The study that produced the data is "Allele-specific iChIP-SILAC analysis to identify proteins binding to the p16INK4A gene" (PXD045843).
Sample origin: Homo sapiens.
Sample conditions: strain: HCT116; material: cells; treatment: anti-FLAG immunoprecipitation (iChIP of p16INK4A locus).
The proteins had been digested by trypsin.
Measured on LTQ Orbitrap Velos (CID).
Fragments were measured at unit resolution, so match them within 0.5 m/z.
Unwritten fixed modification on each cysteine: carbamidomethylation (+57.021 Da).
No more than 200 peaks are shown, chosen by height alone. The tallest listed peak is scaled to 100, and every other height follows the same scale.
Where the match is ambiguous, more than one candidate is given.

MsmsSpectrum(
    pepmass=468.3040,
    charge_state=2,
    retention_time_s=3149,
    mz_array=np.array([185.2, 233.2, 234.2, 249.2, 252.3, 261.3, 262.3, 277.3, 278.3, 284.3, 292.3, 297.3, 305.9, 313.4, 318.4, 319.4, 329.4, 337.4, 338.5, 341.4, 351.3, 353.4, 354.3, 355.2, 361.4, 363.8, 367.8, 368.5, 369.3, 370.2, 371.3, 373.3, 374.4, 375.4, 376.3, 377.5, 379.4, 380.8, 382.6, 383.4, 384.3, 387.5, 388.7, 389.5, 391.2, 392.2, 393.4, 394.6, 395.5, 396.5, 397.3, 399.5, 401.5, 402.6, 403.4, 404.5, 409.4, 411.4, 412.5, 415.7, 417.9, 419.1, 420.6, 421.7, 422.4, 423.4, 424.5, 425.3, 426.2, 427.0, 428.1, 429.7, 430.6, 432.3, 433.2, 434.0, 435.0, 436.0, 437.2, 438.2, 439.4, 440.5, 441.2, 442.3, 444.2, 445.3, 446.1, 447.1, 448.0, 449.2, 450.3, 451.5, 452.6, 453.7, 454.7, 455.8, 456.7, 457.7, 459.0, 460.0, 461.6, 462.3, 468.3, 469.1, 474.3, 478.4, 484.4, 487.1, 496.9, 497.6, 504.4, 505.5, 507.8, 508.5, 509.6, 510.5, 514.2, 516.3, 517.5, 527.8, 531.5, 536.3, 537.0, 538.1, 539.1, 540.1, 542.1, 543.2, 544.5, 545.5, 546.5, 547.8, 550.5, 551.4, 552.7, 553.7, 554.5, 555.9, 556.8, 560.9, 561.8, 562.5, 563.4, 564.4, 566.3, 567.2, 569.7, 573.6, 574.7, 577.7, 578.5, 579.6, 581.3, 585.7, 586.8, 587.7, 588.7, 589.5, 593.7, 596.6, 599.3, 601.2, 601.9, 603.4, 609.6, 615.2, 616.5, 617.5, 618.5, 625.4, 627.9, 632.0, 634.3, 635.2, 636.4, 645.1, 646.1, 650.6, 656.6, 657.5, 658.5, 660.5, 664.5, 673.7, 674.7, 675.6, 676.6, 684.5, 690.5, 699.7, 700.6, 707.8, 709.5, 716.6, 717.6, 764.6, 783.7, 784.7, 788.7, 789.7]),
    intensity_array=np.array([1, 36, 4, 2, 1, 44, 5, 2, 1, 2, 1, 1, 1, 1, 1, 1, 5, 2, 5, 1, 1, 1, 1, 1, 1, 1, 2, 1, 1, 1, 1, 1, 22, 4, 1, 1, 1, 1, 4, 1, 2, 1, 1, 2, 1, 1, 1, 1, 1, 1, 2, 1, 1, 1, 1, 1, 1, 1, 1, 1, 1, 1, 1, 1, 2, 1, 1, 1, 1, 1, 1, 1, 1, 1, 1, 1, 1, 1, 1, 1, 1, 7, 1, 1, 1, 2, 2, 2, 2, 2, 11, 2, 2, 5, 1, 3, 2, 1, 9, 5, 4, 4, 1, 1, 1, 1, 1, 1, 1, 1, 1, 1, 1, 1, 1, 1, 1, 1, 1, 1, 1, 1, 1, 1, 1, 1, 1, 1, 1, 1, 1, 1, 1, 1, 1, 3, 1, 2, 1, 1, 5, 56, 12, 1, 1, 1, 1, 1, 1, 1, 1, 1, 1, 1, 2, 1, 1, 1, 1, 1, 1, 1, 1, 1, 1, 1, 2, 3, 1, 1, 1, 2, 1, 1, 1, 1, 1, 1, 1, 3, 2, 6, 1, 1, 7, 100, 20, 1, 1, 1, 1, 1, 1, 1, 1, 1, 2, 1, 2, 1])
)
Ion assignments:
y5	562.5
y6	675.6
y6(2+)	338.5
b2	261.3
b3	374.4
a2	233.2
precursor-18(2+)	459.0
b3 iso1	375.4
y5 iso1	563.4
y6 iso1	676.6
Leading candidate: FIIPNVVK(+6) (0.99)
Modified residues: a heavy SILAC label on K8; Formula: C40[13C]6H76N10O10; Precursor error: -1.4 ppm; Intensity explained: 55%; Protein match: L-lactate dehydrogenase A chain (LDHA, P00338); Protein positions: 119-126